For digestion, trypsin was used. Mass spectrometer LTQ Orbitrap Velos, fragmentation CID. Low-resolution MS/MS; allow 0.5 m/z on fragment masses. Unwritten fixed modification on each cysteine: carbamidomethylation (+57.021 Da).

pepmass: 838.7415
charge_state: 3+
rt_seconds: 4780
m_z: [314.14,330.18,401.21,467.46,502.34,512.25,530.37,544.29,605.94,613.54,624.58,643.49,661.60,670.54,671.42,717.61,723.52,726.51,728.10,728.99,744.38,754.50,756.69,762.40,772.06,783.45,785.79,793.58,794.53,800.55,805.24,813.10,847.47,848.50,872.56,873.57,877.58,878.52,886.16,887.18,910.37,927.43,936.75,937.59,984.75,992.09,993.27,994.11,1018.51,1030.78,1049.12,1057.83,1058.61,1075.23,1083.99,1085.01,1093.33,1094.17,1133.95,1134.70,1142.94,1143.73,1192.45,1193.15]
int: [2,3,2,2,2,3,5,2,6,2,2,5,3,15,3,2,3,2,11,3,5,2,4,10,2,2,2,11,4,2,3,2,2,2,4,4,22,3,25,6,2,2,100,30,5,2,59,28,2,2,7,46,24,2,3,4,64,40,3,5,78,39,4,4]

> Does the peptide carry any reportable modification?
The answer is no.

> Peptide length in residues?
The peptide is 22 residues long.

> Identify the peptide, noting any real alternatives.
1) MVVAEITQGMDEYNYSGPVVRR (confidence 0.99)

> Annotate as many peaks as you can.
b3 = 330.18 | b4 = 401.21 | b5 = 530.37 | y10++ = 605.94 | b6 = 643.49 | y11++ = 670.54 | b7-H2O = 726.51 | y12++ = 728.10 | b7 = 744.38 | y20+++ = 762.40 | y13++ = 793.58 | b8 = 872.56 | y15++ = 886.16 | y16++ = 936.75 | y17++ = 993.27 | y18++ = 1057.83 | y19++ = 1093.33 | y20++ = 1142.94

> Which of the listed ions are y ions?
y10, y11, y12, y13, y15, y16, y17, y18, y19 and y20.

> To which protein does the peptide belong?
Phosphotriesterase-related protein (mhp389, Q600R5, Mesomycoplasma hyopneumoniae), residues 121 to 142.

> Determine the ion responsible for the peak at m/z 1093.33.
That peak, m/z 1093.33, is y19++: the last 19 residues (AEITQGMDEYNYSGPVVRR), charge 2+.

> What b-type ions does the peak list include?
b3, b4, b5, b6, b7 and b8.